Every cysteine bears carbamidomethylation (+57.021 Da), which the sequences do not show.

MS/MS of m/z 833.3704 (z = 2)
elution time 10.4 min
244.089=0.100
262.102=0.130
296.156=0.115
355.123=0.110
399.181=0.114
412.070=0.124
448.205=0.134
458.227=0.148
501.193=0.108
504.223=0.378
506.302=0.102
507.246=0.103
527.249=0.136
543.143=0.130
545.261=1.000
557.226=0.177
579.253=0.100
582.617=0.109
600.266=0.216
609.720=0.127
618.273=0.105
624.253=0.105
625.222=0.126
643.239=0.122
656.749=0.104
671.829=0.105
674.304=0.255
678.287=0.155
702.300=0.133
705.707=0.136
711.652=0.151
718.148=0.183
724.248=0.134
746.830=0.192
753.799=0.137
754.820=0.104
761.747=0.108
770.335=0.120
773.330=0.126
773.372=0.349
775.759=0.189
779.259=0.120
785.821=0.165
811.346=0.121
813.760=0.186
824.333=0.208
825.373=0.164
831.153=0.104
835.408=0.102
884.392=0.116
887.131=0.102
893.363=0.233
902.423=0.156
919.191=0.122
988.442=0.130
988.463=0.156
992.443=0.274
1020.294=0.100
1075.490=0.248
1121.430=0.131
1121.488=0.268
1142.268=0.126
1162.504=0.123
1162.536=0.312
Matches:
#1 SSSLESSSQVEPGTDR - 0.90
Explained intensity: 40%
Backbone bonds with an ion: 8 of 15
Precursor neutral mass: 1664.726 Da
Peptide ends: one end was not made by the enzyme
Peak identities:
b3-H2O: 244.089
b3: 262.102
y4: 448.205
b5: 504.223
y5-H2O: 527.249
y5: 545.261
y6: 674.304
b7: 678.287
y7: 773.372
y8-NH3: 884.392
b9: 893.363
y9: 988.463
b10: 992.443
y10: 1075.490
b11: 1121.488
y11: 1162.536

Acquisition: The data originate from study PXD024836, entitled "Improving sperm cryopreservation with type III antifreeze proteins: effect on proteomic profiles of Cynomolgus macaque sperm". Experimental condition: organism: Macaca fascicularis; material: sperm. Proteolysis was carried out with trypsin. Instrument: timsTOF Pro.